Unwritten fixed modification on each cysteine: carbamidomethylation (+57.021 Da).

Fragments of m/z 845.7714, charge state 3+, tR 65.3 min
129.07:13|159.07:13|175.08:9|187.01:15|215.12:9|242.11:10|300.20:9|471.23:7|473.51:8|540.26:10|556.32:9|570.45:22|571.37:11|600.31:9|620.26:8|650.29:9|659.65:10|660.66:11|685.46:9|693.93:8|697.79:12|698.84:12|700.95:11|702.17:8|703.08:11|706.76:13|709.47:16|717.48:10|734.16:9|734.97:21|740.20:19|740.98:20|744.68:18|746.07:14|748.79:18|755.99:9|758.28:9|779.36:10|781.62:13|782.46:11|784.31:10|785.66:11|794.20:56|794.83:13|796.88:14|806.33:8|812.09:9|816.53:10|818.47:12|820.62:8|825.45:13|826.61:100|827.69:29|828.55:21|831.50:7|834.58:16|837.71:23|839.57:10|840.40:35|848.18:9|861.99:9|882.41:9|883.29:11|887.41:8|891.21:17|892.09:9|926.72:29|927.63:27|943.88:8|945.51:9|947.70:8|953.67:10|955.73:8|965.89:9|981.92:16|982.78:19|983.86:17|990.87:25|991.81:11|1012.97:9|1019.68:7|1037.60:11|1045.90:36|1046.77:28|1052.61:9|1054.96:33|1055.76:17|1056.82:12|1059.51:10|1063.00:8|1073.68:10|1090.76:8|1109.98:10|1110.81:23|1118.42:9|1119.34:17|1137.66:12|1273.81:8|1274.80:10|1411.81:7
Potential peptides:
* DALQQQAQELHAEKEVFPGLQR 0.99
Calculated mass: 2534.2877 Da | Mass error: +1.8 ppm | Backbone bonds with an ion: 15 of 21 | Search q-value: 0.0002 | Protein match: Uncharacterized protein (TGME49_258970, S8F418) | Position in protein: 2468-2489 | Order taken from the database: D1-A2, E9-L10, A12-E13, P18-Q21
Peak assignments: 159.07 = a2, 175.08 = y1, 187.01 = b2, 300.20 = b3, 471.23 = y12³⁺, 556.32 = b5, 570.45 = y5, 571.37 = y5 isotope, 717.48 = y6, 816.53 = y7, 826.61 = y14²⁺, 883.29 = b8, 891.21 = y15²⁺, 926.72 = y16²⁺, 945.51 = y8, 990.87 = y17²⁺, 1045.90 = y18-H2O²⁺ or y18-NH3²⁺, 1054.96 = y18²⁺, 1073.68 = y9, 1273.81 = y11

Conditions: Origin (species): Toxoplasma gondii. The enzyme used for digestion was trypsin. For these measurements the instrument was Orbitrap Eclipse. Fragments were measured at unit resolution, so match them within 0.5 m/z.